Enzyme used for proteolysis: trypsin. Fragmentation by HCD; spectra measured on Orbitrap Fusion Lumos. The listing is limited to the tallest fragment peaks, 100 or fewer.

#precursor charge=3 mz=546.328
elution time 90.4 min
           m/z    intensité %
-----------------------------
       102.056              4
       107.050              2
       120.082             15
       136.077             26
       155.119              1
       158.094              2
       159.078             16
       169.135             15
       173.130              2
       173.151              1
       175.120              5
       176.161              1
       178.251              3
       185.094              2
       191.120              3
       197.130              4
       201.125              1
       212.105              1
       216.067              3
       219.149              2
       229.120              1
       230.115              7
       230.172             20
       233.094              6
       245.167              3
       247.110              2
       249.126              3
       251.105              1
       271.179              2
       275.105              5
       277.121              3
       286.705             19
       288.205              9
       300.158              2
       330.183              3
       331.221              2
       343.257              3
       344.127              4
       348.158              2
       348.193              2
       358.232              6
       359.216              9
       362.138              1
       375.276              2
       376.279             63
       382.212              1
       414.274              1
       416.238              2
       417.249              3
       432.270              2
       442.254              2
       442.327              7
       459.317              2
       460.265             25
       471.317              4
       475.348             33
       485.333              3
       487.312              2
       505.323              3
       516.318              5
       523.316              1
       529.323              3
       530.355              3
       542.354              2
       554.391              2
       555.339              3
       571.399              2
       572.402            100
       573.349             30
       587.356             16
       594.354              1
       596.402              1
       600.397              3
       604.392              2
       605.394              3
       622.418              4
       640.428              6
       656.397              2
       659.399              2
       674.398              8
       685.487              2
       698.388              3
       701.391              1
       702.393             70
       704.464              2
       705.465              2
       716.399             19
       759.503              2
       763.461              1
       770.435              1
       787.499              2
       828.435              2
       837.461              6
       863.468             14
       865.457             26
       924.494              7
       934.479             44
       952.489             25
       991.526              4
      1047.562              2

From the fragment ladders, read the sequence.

Precursor record: m/z 546.328 | charge 3+ | neutral mass 1635.962 Da.

y series, reading in from the C-terminus, initial value water plus a proton (19.018):
y1 376.279: +357.261 = K(+229.16)
y2 475.348: +99.069 = V
y3 572.402: +97.054 = P
y4 685.487: +113.085 = L/I
Final y -> MH+: 951.48 = unidentified residues

b ladder as read from the N-terminus, with a proton (1.007) as the base:
b1 359.216: +358.209 = E with the terminal +229.16
b2 460.265: +101.049 = T
b3 573.349: +113.084 = L/I
b4 702.393: +129.044 = E
b5 865.457: +163.064 = Y
b6 952.489: +87.032 = S

(tmt)-ETIEYSIPVK(tmt) is the matched peptide, and its calculated mass is 1635.949 Da. Telling L from I takes more than these masses.

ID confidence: very high
Peaks accounted for: immonium E 102.056; immonium Y 136.077; int(PV-CO) 169.135; int(SI-CO) 173.130; int(PV) 197.130; int(SI) 201.125; intact tag 230.172; int(YS-H2O) 233.094; int(YS) 251.105; y(3)(2+) 286.705; a(1) 331.221; b(1) 359.216; y(1) 376.279; a(2) 432.270; b(2)-H2O 442.254; b(2) 460.265; y(2) 475.348; y(3)-H2O 554.391; b(3)-H2O 555.339; y(3) 572.402; b(3) 573.349; a(4) 674.398; y(4) 685.487; b(4) 702.393; a(5) 837.461; b(5) 865.457; a(6) 924.494; b(6)-H2O 934.479; b(6) 952.489; b(7)-H2O 1047.562